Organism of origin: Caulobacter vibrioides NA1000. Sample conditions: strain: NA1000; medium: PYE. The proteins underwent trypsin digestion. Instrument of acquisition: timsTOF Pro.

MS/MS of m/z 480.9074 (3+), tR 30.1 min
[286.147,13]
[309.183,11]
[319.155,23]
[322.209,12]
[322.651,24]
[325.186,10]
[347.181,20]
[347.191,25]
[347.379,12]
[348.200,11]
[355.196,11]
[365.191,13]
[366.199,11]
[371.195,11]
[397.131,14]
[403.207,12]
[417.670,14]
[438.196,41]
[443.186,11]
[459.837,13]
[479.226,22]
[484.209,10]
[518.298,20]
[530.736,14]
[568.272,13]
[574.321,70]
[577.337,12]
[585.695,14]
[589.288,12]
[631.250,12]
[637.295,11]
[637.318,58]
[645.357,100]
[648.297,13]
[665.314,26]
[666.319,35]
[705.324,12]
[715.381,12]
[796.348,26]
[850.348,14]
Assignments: 347.191 [y3 +AEK] | 574.321 [y6 +GGI] | 645.357 [y7 +A] | 365.191 [b3 +NLH] | 665.314 [b5 +NW] | 796.348 [b6 +M] | 347.181 [b3-H2O] | 648.297 [b5-NH3] | 637.318 [a5]
Putative peptide: NLHNWMAGGIAEK (probable)
Modifications: none
Elemental formula: C63H97N19O18S
Monoisotopic mass: 1439.6980 Da
Mass error: +1.7 ppm
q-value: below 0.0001
Protein match: Methyltransferase (CCNA_02339, A0A0H3C9K3)
Position in protein: 171-183
Organism: Caulobacter vibrioides
Precursor neutral mass: 1439.700 Da
Residues the ladder does not order: N1-H3, N4-W5, G8-I10, A11-K13